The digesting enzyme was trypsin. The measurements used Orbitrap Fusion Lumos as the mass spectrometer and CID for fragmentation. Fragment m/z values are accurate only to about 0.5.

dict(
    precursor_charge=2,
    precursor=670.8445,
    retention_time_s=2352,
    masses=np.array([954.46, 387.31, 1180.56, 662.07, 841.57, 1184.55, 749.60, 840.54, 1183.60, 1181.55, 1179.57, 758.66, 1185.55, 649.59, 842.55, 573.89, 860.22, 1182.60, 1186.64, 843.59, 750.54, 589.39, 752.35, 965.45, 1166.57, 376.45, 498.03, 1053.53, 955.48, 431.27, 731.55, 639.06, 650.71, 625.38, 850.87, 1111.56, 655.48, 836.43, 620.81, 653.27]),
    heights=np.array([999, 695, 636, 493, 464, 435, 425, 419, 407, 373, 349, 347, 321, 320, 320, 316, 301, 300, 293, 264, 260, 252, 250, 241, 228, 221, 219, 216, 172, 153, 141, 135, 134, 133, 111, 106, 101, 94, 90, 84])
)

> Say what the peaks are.
376.45  b1
387.31  y3
589.39  y5
662.07  prec-H2O++
752.35  b4
954.46  b6
955.48  b6 M+1
965.45  y8
1053.53  b7
1166.57  b8

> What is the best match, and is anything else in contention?
[TMTpro]-ASC[Carbamidomethyl]ESDVLR
P(correct): 95%

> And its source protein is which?
Insulin-like growth factor 1 receptor (Igf1r, P24062), residues 487 to 495.

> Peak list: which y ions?
y3, y5 and y8.